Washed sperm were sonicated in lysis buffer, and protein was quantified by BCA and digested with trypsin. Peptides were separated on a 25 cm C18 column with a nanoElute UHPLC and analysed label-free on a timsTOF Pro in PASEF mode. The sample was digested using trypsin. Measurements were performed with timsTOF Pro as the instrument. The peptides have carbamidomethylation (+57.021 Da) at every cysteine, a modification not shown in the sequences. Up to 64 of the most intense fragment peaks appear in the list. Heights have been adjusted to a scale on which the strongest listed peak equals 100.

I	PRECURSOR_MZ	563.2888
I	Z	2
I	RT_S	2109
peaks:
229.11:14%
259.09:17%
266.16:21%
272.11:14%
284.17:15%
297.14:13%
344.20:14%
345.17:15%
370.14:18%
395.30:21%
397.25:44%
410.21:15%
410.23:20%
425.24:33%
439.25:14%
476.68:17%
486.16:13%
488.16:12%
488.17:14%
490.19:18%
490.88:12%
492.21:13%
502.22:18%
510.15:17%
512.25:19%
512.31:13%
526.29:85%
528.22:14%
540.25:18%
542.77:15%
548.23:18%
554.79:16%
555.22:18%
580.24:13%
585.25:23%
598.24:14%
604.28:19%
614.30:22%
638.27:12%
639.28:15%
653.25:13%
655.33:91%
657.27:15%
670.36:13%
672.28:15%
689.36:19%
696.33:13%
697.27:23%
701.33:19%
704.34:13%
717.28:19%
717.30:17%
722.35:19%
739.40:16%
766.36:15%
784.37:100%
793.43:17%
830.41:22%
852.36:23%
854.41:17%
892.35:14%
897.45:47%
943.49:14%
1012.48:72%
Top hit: LDLEEEIHK, firm, 99%
Modified residues: none; Formula: C49H80N12O18; Calculated mass: 1124.5714 Da; Matched intensity: 36%; Backbone bonds with an ion: 7 of 8; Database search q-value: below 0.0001; Measured neutral mass: 1124.563 Da; Peptide ends: one end was not made by the enzyme
Identified fragments:
284.17 → y2
397.25 → y3
526.29 → y4
655.33 → y5
784.37 → y6
897.45 → y7
1012.48 → y8
229.11 → b2
266.16 → y2-H2O
766.36 → y6-H2O